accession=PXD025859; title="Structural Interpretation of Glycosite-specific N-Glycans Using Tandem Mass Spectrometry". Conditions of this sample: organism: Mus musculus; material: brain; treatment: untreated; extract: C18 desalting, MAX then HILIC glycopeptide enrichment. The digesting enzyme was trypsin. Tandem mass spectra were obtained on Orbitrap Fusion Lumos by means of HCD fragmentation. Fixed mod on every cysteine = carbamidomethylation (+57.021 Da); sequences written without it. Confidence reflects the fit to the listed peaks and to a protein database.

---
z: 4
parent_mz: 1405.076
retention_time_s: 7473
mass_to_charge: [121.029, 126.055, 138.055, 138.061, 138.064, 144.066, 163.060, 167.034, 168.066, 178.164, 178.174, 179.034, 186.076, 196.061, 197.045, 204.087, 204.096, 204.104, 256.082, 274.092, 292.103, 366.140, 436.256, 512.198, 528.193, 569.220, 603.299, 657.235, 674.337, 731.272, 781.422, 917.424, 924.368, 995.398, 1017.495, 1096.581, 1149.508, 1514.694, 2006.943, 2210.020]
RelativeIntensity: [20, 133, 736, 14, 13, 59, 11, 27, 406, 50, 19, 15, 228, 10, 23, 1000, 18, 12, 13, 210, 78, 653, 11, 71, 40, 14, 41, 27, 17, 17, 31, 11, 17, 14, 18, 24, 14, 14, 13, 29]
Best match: AVISMLNETMNEAPEETK carrying about 3609 Da of N-glycan of unsettled composition, taking the precursor as the M+1 isotope peak, 90%
Precursor neutral mass: 5616.275 Da
Peaks accounted for: ox HexNAc fragment = 138.055; ox HexNAc fragment = 144.066; ox HexNAc-2H2O = 168.066; ox HexNAc-H2O = 186.076; ox HexNAc = 204.087; ox NeuAc-H2O = 274.092; ox NeuAc = 292.103; ox HexHexNAc = 366.140; ox HexHexNAcFuc = 512.198; ox Hex2HexNAc = 528.193; y5 = 603.299; ox HexHexNAcNeuAc = 657.235; y6 = 674.337; y8 = 917.424; y10 = 1149.508; Y0 = 2006.943; Y1 = 2210.020